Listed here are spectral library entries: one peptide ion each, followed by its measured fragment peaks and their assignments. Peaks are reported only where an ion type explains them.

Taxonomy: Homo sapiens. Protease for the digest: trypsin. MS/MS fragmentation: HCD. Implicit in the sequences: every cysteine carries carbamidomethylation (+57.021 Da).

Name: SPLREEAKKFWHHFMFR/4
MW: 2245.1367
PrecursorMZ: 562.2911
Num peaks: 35
110.072 43 imm H
120.081 11 imm F
157.097 9 a2
159.092 5 imm W
175.119 19 y1
185.092 5 b2
257.139 8 internal HF-CO
279.117 5 internal FM
285.134 12 internal HF
305.160 8 y2-NH3
322.187 8 y2
324.145 10 internal WH
369.181 58 y5 2+
437.710 19 y6 2+
453.228 38 y3
471.213 9 internal FWH
512.265 5 y11 3+
512.602 7 y11 3+ isotope
530.750 5 y7 2+
549.623 12 b13 3+
583.317 6 b5
599.310 9 internal KFWH
600.296 100 y4
604.283 11 y8 2+
604.784 11 y8 2+ isotope
668.332 14 y9 2+
684.366 12 a6
712.363 37 b6
737.355 42 y5
746.895 5 b12-NH3 2+
755.404 21 b12 2+
783.398 13 b7
874.413 12 y6
911.494 15 b8
1060.500 6 y7
Match confidence: secure

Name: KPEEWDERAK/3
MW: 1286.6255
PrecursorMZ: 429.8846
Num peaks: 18
102.056 15 imm E
129.103 95 y1-H2O
130.087 49 y1-NH3
147.114 100 y1
159.092 31 imm W
218.151 57 y2
226.155 14 b2
243.147 27 y4-H2O 2+
252.151 41 y4 2+
356.147 22 internal PEE
424.205 13 precursor-NH3 3+
503.297 37 y4
580.275 96 y9 2+
618.323 40 y5
785.352 11 b6
804.403 21 y6
933.447 28 y7
1062.490 19 y8
Match confidence: secure

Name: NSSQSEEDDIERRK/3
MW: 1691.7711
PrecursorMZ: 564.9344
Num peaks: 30
101.072 10 imm Q
102.056 9 imm E
129.103 16 y1-H2O
130.087 5 y1-NH3
147.113 14 y1
174.088 47 a2
185.056 5 b2-NH3
202.083 36 b2
216.099 5 internal SQ
230.163 5 y3 2+
271.105 13 b3-H2O
351.227 17 y5 2+
408.739 19 y6 2+
459.317 11 y3
466.257 8 y7 2+
530.774 16 y8 2+
559.263 8 precursor-NH3 3+
595.301 20 y9 2+
630.294 19 y10-NH3 2+
638.812 90 y10 2+
693.831 8 y11-H2O 2+
694.332 36 y11-NH3 2+
702.843 36 y11 2+
737.350 9 y12-H2O 2+
737.851 10 y12-NH3 2+
738.351 11 y12-NH3 2+ isotope
746.358 94 y12 2+
746.860 100 y12 2+ isotope
781.364 9 y13-NH3 2+
789.875 29 y13 2+
Match confidence: secure

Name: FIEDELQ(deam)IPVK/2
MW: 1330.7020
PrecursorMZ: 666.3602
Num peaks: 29
120.081 54 imm F
129.103 7 y1-H2O
147.113 13 y1
169.134 6 internal PV-CO
197.129 8 internal PV
211.144 2 internal IP
215.138 7 internal IE-CO
233.164 100 a2
243.134 9 internal IE
245.076 4 internal ED
246.181 4 y2
261.160 27 b2
310.211 4 internal IPV
343.233 82 y3
356.108 4 internal EDE-H2O
358.161 5 internal IED
374.119 5 internal EDE
390.202 4 b3
456.318 18 y4
487.202 14 internal IEDE
505.228 4 b4
585.361 9 y5
698.442 12 y6
827.486 11 y7
942.513 24 y8
1053.545 11 y9-H2O
1054.531 8 y9-NH3
1071.554 67 y9
1184.638 6 y10
Match confidence: secure

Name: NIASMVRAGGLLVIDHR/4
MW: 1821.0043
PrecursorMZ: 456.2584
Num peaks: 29
110.071 3 imm H
131.082 1 internal AS-CO
156.592 3 y2 2+
157.108 2 y1-H2O
158.092 1 y1-NH3
159.077 2 internal AS
175.119 17 y1
185.165 8 internal LV-CO
200.139 54 a2
213.159 2 internal LV
228.134 7 b2
270.648 7 y4 2+
282.145 2 b3-NH3
294.167 9 y2-H2O
299.172 2 b3
312.177 100 y2
320.182 4 y5 2+
427.204 13 y3
522.279 2 y4-H2O
540.289 24 y4
621.347 2 y5-H2O
639.356 19 y5
718.909 2 y13 2+
744.414 3 a7
752.442 4 y6
762.427 2 y14 2+
772.414 5 b7
815.452 7 b16-H2O 2+
843.449 16 b8
Match confidence: secure